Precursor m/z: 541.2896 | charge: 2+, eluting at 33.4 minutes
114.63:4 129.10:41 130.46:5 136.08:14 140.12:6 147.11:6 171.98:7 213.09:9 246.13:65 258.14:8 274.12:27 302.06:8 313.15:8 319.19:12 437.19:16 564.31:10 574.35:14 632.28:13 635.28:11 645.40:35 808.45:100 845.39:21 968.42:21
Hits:
  C(+57.02)LYAAAITAK: 0.99
Error: +0.8 ppm
Intensity explained: 75%
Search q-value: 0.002
Taxon: Drosophila melanogaster
Annotation: 808.45 is y8 | 246.13 is a2 | 129.10 is y1-H2O | 645.40 is y7 | 274.12 is b2 | 437.19 is b3 | 574.35 is y6 | 136.08 is imm. Y | 632.28 is b6-H2O | 319.19 is y3 | 147.11 is y1

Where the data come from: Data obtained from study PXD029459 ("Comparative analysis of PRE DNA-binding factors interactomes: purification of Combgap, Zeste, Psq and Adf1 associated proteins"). The sample analysed here came from Drosophila melanogaster. S2 nuclear extract immunoprecipitated with antibody-coupled protein A Sepharose, SDS elution, TCA precipitation, SDC reduction/alkylation, trypsin digestion, SDB-RPS StageTip cleanup; nanoLC C18 reverse phase, Orbitrap Fusion Lumos, DDA with HCD. Sample details: strain: S2 cells; material: nuclear extract; extract: immunoprecipitation eluate. The digesting enzyme was trypsin. The data come from Orbitrap Fusion Lumos.